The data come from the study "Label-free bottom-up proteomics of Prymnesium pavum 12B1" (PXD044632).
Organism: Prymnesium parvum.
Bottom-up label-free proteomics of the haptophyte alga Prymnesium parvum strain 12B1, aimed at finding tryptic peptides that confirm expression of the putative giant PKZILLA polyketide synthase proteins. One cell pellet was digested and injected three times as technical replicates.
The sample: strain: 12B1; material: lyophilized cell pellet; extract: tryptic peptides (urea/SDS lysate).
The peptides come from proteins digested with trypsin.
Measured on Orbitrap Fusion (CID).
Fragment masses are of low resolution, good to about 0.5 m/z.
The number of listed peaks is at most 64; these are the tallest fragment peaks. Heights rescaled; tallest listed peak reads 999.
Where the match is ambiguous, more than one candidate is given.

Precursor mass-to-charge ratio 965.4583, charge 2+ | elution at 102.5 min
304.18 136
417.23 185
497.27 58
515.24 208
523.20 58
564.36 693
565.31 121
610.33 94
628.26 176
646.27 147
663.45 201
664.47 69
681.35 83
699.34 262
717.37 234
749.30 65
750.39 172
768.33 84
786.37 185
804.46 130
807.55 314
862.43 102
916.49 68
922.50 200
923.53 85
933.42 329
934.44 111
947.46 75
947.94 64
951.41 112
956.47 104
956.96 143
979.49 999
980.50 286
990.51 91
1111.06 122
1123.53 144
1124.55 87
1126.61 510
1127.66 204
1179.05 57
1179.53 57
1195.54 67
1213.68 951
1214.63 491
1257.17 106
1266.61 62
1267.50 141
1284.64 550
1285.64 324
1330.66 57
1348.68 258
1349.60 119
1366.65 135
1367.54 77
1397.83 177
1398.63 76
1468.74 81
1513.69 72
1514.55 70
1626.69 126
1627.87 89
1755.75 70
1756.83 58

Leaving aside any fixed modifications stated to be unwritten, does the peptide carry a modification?
No, none to report.

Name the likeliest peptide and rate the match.
SASSEALASFGDGSVFIER (confidence 0.99)

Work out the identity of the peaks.
304.18: y(2), 417.23: y(3), 564.36: y(4), 663.45: y(5), 750.39: y(6), 807.55: y(7), 922.50: y(8), 979.49: y(9), 1126.61: y(10), 1213.68: y(11), 1284.64: y(12), 1397.83: y(13), 1468.74: y(14), 646.27: b(7), 717.37: b(8), 804.46: b(9), 951.41: b(10), 1123.53: b(12), 1267.50: b(14), 1366.65: b(15), 1513.69: b(16), 1626.69: b(17), 1755.75: b(18), 1195.54: y(11)-H2O, 1266.61: y(12)-H2O, 515.24: b(6)-H2O, 628.26: b(7)-H2O, 699.34: b(8)-H2O, 786.37: b(9)-H2O, 933.42: b(10)-H2O, 990.51: b(11)-H2O, 1348.68: b(15)-H2O, 956.47: prec-H2O²⁺, 565.31: y(4) M+1, 664.47: y(5) M+1, 923.53: y(8) M+1, 934.44: b(10)-H2O M+1, 980.50: y(9) M+1, 1124.55: b(12) M+1, 1127.66: y(10) M+1, 1214.63: y(11) M+1, 1285.64: y(12) M+1, 1349.60: b(15)-H2O M+1, 1367.54: b(15) M+1, 1398.63: y(13) M+1, 1514.55: b(16) M+1, 1627.87: b(17) M+1, 1756.83: b(18) M+1

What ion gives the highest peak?
The ion y(9) accounts for m/z 979.49: the last 9 residues (GDGSVFIER), charge 1+.

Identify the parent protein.
pyruvate carboxylase (AB1Y20_022075, A0AB34JG84), residues 253 to 271.

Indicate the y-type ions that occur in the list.
y2, y3, y4, y5, y6, y7, y8, y9, y10, y11, y12, y13 and y14.